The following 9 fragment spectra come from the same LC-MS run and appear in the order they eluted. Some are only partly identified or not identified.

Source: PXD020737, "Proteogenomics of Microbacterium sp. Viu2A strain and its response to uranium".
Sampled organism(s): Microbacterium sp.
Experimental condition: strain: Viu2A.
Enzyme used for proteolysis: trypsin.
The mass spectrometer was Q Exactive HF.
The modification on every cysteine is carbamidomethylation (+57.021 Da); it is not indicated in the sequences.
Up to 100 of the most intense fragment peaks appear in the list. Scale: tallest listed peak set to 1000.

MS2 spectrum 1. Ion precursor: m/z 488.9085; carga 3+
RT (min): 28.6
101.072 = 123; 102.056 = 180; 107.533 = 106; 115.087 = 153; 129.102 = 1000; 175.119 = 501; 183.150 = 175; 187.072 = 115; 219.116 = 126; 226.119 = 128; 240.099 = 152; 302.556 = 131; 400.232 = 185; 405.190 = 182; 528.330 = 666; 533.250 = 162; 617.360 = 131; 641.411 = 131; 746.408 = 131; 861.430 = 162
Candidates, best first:
1. RTM[+15.9949]QADEESIIR | 99%
Peaks accounted for:
imm Q 101.07
imm E 102.06
y1 175.12
b3 405.19
b4 533.25
y5 617.36
y6 746.41
y7 861.43

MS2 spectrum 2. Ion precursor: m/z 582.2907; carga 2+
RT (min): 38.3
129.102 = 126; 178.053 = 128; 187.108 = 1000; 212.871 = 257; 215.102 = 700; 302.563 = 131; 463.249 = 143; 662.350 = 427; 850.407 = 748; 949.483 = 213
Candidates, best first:
1. DVVGMAQTGTGK | 90%
Peaks accounted for:
y1-18 129.10
a2 187.11
b2 215.10
y5 463.25
y7 662.35
y9 850.41
y10 949.48

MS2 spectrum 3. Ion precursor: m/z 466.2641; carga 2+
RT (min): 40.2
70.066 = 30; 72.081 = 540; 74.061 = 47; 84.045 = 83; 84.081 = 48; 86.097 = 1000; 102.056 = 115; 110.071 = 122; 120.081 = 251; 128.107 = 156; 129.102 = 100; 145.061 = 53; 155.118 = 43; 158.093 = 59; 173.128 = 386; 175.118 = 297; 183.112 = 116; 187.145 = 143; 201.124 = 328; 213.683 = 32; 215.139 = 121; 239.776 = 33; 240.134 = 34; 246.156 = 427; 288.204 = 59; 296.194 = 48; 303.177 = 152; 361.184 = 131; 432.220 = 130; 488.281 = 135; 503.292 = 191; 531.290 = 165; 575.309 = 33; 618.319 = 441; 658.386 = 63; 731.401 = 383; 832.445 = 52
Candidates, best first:
1. VTLSVEGAR | 99%
Peaks accounted for:
imm V 72.08
imm T 74.06
imm E-18 84.05
imm L/I 86.10
imm E 102.06
y1-17 158.09
a2 173.13
y1 175.12
b2-18 183.11
internal TL-28 187.15
b2 201.12
internal TL 215.14
y2 246.16
b3-18 296.19
y3 303.18
y4 432.22
y5 531.29
y6 618.32
y7 731.40
y8 832.45

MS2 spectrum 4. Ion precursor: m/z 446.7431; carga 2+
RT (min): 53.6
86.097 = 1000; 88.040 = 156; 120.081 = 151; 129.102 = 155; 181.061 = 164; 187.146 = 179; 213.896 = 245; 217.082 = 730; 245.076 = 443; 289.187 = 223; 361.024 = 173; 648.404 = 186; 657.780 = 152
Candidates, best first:
1. DELFVAAK | 90%
Peaks accounted for:
imm L/I 86.10
a1 88.04
imm F 120.08
y1-18 129.10
a2 217.08
b2 245.08
y3 289.19
y6 648.40

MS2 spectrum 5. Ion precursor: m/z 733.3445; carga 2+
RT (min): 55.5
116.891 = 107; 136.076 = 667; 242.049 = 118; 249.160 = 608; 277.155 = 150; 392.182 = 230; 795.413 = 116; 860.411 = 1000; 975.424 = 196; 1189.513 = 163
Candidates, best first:
1. YLDVDPDATETAR | 90%
Peaks accounted for:
imm Y 136.08
a2 249.16
b2 277.16
b3 392.18
y8 860.41

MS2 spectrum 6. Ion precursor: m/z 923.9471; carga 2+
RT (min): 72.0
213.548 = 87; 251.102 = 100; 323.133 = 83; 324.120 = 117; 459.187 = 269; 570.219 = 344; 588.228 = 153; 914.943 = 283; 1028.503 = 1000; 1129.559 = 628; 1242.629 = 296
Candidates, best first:
1. QPDYTITPEEAAEQVR | 60%
Peaks accounted for:
b3-18 323.13
b3-17 324.12
b5-17 588.23
parent-18(2+) 914.94
y9 1028.50
y10 1129.56
y11 1242.63

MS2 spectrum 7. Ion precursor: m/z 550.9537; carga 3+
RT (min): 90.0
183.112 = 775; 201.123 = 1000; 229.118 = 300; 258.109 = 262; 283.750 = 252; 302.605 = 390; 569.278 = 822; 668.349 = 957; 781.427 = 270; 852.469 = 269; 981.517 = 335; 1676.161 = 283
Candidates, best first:
1. EVAADIAEAIVAEGHR | 90%
Peaks accounted for:
a2 201.12
b2 229.12
internal AAD 258.11
y5 569.28
y6 668.35
y7 781.43
y8 852.47
y9 981.52

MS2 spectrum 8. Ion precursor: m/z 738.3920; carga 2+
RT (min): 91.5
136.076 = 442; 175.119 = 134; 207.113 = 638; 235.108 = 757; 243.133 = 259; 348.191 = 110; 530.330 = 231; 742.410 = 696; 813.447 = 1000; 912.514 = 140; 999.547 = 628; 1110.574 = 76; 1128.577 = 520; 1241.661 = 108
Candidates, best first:
1. AYLESVAPDLLER | 99%
Peaks accounted for:
imm Y 136.08
y1 175.12
a2 207.11
b2 235.11
internal LE 243.13
b3 348.19
y4 530.33
y6 742.41
y7 813.45
y8 912.51
y9 999.55
y10-18 1110.57

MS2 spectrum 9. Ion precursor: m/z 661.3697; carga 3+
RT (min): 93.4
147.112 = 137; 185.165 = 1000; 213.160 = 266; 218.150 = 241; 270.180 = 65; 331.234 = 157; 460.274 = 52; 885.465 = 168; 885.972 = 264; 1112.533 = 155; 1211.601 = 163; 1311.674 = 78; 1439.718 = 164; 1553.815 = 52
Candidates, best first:
1. IVGAAAEEGRDLAAVVELAK | 90%
Peaks accounted for:
y1 147.11
a2 185.17
b2 213.16
y2 218.15
b3 270.18
y3 331.23
y4 460.27
y18(2+) 885.47
y18(2+)+i 885.97
y15-17 1553.82